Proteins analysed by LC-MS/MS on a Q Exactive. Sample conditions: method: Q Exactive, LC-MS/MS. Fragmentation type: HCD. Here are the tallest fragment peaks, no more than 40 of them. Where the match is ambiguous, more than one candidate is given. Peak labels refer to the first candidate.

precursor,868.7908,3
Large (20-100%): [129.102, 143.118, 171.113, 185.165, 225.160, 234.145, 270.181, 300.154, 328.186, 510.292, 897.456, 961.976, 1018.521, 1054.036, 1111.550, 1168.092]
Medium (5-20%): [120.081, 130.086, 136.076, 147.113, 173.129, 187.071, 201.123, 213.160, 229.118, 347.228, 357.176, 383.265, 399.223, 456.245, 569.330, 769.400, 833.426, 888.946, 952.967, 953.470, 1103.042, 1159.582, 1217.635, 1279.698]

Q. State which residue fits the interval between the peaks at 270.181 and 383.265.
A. The distance between the peaks is 113.084, which fits the residue mass of leucine or isoleucine (L/I), 113.084.

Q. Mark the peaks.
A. y1 +K 147.113; y2 +S 234.145; y3 +I 347.228; y4 +Y 510.292; y11 1279.698; y13^2+ +EE 769.400; y14^2+ +Q 833.426; y15^2+ +Q 897.456; y16^2+ +E 961.976; y17^2+ +L 1018.521; y18^2+ +A 1054.036; y19^2+ +D 1111.550; y20^2+ +L 1168.092; y21^2+ +V 1217.635; b2 +GI 171.113; b3 +V 270.181; b4 +L 383.265; b6 +DA 569.330; y1-18 129.102; y1-17 130.086; y15-17^2+ 888.946; y16-18^2+ 952.967; y16-17^2+ 953.470; y19-17^2+ 1103.042; y20-17^2+ 1159.582; a2 143.118; internal IS-28 173.129; internal IV-28 185.165; internal DA 187.071; internal IS 201.123; internal IV 213.160; internal LD 229.118; internal LDA 300.154; internal VLD 328.186; internal VLDA 399.223; imm. Y 136.076

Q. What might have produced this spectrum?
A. GIVLDALEQQEEGINRLTDYISK
Estimated confidence: 99%

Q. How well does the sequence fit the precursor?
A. Calculated m/z: 868.7887; error: +2.4 ppm.

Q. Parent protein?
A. PRA1 family protein 3 (ARL6IP5, O75915), residues 163 to 185.